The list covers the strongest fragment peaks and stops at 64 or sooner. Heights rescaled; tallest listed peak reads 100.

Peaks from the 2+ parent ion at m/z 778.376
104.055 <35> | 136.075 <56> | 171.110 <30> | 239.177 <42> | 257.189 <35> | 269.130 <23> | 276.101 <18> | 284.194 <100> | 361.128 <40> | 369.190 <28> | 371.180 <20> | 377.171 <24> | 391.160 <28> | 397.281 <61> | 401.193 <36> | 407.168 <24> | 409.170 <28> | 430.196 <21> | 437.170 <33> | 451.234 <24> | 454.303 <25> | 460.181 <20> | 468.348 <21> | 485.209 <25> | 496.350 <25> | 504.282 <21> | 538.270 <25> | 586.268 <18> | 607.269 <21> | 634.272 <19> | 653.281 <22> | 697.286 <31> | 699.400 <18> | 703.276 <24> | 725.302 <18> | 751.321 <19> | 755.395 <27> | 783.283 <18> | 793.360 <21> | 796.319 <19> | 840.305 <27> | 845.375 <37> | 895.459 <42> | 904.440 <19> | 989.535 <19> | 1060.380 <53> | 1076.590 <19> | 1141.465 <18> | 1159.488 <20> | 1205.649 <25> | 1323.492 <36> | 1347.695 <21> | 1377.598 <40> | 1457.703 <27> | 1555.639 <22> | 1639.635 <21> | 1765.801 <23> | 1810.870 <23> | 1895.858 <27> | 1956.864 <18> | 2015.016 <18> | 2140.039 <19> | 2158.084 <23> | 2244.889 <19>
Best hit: AVLLVGYGTDSASGMD
P(correct): 0.99
Modified residues: none
Elemental formula: C66H106N16O25S
Calculated mass: 1554.7236 Da
Share of listed intensity explained: 31%
Backbone bonds with an ion: 8 of 15
Protein: Dipeptidyl peptidase 1 (CTSC, P53634)
Taxon: Homo sapiens
Precursor neutral mass: 1554.737 Da
Fragment ions:
104.055 <35> (M immonium) | 136.075 <56> (Y immonium) | 171.110 <30> (b2) | 239.177 <42> (?) | 257.189 <35> (?) | 269.130 <23> (?) | 276.101 <18> (SGM internal) | 284.194 <100> (b3) | 361.128 <40> (?) | 369.190 <28> (?) | 371.180 <20> (?) | 377.171 <24> (?) | 391.160 <28> (?) | 397.281 <61> (b4) | 401.193 <36> (?) | 407.168 <24> (?) | 409.170 <28> (?) | 430.196 <21> (?) | 437.170 <33> (YGTD internal) | 451.234 <24> (?) | 454.303 <25> (?) | 460.181 <20> (?) | 468.348 <21> (a5) | 485.209 <25> (?) | 496.350 <25> (b5) | 504.282 <21> (?) | 538.270 <25> (?) | 586.268 <18> (?) | 607.269 <21> (?) | 634.272 <19> (?) | 653.281 <22> (?) | 697.286 <31> (?) | 699.400 <18> (?) | 703.276 <24> (?) | 725.302 <18> (?) | 751.321 <19> (?) | 755.395 <27> (?) | 783.283 <18> (y8) | 793.360 <21> (?) | 796.319 <19> (?) | 840.305 <27> (y9) | 845.375 <37> (?) | 895.459 <42> (?) | 904.440 <19> (?) | 989.535 <19> (b10) | 1060.380 <53> (y11) | 1076.590 <19> (b11) | 1141.465 <18> (y12-H2O) | 1159.488 <20> (y12) | 1205.649 <25> (?) | 1323.492 <36> (?) | 1347.695 <21> (?) | 1377.598 <40> (?) | 1457.703 <27> (?) | 1555.639 <22> (?) | 1639.635 <21> (?) | 1765.801 <23> (?) | 1810.870 <23> (?) | 1895.858 <27> (?) | 1956.864 <18> (?) | 2015.016 <18> (?) | 2140.039 <19> (?) | 2158.084 <23> (?) | 2244.889 <19> (?)

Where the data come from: The origin of the sample is Homo sapiens. Conditions of this sample: run type: fraction series; strain: IHW09061; material: HLA-homozygous B lymphoblastoid cells; medium: RPMI with 15% fetal bovine serum and sodium pyruvate; extract: HLA-DQ-bound peptides (SPVL3 antibody affinity eluate); fraction: RP-HPLC fraction 22. The samples were not digested with a protease. The instrument used was TripleTOF 5600.